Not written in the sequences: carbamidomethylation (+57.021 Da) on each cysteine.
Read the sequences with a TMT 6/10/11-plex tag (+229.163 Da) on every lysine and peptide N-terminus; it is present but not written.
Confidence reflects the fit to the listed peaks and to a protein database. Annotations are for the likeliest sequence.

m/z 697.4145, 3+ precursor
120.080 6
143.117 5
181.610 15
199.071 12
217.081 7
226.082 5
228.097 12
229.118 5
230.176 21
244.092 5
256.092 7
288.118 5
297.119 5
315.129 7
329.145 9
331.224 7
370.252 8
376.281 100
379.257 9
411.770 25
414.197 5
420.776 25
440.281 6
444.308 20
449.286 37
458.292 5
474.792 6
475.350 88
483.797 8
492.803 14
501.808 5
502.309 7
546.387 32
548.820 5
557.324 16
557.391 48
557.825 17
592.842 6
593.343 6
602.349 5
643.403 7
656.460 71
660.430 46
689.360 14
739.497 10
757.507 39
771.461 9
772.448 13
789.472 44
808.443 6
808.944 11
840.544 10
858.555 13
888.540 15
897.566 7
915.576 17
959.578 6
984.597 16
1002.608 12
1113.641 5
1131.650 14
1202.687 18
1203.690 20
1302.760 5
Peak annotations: 376.281 -> y1; 475.350 -> y2; 546.387 -> y3; 660.430 -> y4; 789.472 -> y5; 888.540 -> y6; 959.578 -> y7; 331.224 -> b1; 444.308 -> b2; 557.391 -> b3; 656.460 -> b4; 757.507 -> b5; 858.555 -> b6; 915.576 -> b7; 1002.608 -> b8; 1131.650 -> b9; 1202.687 -> b10; 643.403 -> y4-17; 771.461 -> y5-18; 772.448 -> y5-17; 739.497 -> b5-18; 840.544 -> b6-18; 897.566 -> b7-18; 984.597 -> b8-18; 1113.641 -> b9-18; 199.071 -> int(SE-18); 217.081 -> int(SE); 226.082 -> int(EN-18); 229.118 -> int(VE); 244.092 -> int(EN); 288.118 -> int(SEA); 297.119 -> int(ENA-18); 315.129 -> int(ENA); 1203.690 -> b10 isotope
Best candidate: TLLVTTGSEAVENAVK (99%)
PTMs: only the fixed ones; Molecular formula: C86[13C]8H162N20[15N]2O30; Monoisotopic mass: 2089.2036 Da; Share of listed intensity explained: 69%; Cleavages seen: 15 of 15; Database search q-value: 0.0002; Protein: 4-aminobutyrate aminotransferase GabT (gabT, P22256); Protein positions: 105-120; Protein's organism: Escherichia coli; Order not shown by the fragments: none

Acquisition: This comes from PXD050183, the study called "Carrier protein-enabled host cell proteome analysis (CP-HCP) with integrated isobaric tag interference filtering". Taxon: Escherichia coli. Sample conditions: strain: DH5-alpha; material: cell lysate digest; medium: LB broth. Cleavage enzyme: trypsin. For these measurements the instrument was Orbitrap Fusion and fragmentation was done by HCD.